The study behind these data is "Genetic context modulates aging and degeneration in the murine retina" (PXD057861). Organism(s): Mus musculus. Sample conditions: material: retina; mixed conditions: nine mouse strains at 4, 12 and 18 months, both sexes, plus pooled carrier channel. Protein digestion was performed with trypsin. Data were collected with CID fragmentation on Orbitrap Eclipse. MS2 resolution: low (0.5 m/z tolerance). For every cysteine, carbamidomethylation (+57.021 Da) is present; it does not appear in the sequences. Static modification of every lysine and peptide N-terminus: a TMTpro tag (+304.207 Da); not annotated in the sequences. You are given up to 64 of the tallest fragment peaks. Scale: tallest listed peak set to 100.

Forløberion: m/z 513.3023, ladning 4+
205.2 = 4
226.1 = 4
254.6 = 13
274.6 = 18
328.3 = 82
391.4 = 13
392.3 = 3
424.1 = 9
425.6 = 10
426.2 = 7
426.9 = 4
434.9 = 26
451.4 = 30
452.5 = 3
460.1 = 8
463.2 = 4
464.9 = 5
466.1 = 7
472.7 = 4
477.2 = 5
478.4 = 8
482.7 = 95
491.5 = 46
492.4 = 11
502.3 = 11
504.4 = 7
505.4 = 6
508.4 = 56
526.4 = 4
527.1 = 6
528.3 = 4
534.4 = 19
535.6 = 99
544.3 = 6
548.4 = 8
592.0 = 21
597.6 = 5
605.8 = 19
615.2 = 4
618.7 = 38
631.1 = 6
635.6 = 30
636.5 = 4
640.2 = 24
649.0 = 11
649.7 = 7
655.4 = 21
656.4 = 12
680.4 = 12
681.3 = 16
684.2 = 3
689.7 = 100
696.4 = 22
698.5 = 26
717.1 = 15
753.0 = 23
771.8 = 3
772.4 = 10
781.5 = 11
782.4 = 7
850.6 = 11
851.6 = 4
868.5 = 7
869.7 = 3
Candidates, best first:
#1 SLLYSIGNGSVFGK (high)
Molecular formula: C82[13C]14H154N18[15N]4O26
Calculated mass: 2049.1756 Da
Mass error: +2.2 ppm
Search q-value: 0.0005
From protein: Malate dehydrogenase, cytoplasmic (Mdh1, P14152)
Protein positions: 19-32
Measured neutral mass: 2049.180 Da
Ions assigned: 689.7 = b11-H2O^2+ | 535.6 = y8^2+ | 328.3 = y3^2+ | 508.4 = y2 | 491.5 = b6^2+ or y2-NH3 | 618.7 = b3 | 635.6 = y10^2+ | 451.4 = y1 | 698.5 = b11^2+ | 640.2 = b10-H2O^2+ | 592.0 = y9^2+ | 655.4 = y3 | 605.8 = b9^2+ | 717.1 = y11^2+ | 649.0 = b10^2+ | 781.5 = b4 | 850.6 = b5-H2O | 772.4 = b12^2+ | 868.5 = b5 | 782.4 = b4 iso1 | 851.6 = b5-H2O iso1 | 869.7 = b5 iso1 | 452.5 = y1 iso1